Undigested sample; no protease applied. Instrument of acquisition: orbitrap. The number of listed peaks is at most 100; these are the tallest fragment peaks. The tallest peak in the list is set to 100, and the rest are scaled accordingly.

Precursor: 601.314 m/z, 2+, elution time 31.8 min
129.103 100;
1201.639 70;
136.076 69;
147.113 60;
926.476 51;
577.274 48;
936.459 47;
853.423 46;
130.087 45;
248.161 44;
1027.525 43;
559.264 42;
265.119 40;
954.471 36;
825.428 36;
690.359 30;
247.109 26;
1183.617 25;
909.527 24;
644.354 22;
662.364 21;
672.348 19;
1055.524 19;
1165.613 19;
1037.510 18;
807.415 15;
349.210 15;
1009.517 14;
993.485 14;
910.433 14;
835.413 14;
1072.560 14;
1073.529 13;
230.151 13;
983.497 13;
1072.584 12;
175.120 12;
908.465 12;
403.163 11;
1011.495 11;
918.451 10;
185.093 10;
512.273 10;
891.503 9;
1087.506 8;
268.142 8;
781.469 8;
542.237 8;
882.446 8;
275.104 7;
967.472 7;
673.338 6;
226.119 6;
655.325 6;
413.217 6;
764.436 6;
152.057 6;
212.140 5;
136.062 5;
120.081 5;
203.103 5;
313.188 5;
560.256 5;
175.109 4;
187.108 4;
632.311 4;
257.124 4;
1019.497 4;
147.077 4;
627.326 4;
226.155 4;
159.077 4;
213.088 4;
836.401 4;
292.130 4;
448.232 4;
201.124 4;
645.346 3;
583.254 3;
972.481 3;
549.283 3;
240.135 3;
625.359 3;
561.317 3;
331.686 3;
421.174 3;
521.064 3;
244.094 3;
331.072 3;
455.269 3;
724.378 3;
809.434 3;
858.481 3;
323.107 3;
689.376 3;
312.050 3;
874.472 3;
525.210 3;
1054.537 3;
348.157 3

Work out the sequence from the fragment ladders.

Taking the precursor at m/z 601.314 with its charge of 2+, we get a neutral mass of 1200.613 Da.

Starting from water plus a proton (19.018), the y series reads from the C-terminus:
y1 147.113: +128.095 = K
y2 248.161: +101.048 = T
y3 349.210: +101.049 = T
y4 512.273: +163.063 = Y
y5 625.359: +113.086 = L/I
y7 909.527: +284.168 = a gap that may be Q + R (this step gives no order)
y8 1072.584: +163.057 = Y
What remains between the final y ion and the whole peptide (MH+)? 129.04 = E

Start at 1.007 (a proton) and follow the b series from the N-terminus:
b? 421.174: +420.167 = an unread stretch
b? 577.274: +156.100 = R
b? 690.359: +113.085 = L/I
b? 853.423: +163.064 = Y
b? 954.471: +101.048 = T
b? 1055.524: +101.053 = T
MH+ - H2O - last b ion: 128.09 = K

Given the precursor mass, the b ion at 421.174 and the y ion at 909.527 break bonds that are 128.07 apart: Q

EYQRIYTTK, calculated mass 1200.614 Da, is the peptide that was matched. The mass differences alone cannot distinguish L from I.

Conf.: very high
Labelled peaks:
129.103  y1-H2O
130.087  y1-NH3
136.076  Imm-Y
147.113  y1
175.109  internal-TT-CO
185.093  internal-TT-H2O
203.103  internal-TT
230.151  y2-H2O
248.161  y2
265.119  a2
275.104  b2-H2O
292.130  internal-YQ
349.210  y3
403.163  b3-H2O
421.174  b3
448.232  internal-YQR
512.273  y4
549.283  a4
559.264  b4-H2O
561.317  internal-YQRI
577.274  b4
625.359  y5
662.364  a5
672.348  b5-H2O
673.338  b5-NH3
690.359  b5
764.436  y6-NH3
825.428  a6
835.413  b6-H2O
836.401  b6-NH3
853.423  b6
891.503  y7-H2O
909.527  y7
926.476  a7
936.459  b7-H2O
954.471  b7
1027.525  a8
1037.510  b8-H2O
1055.524  b8
1072.584  y8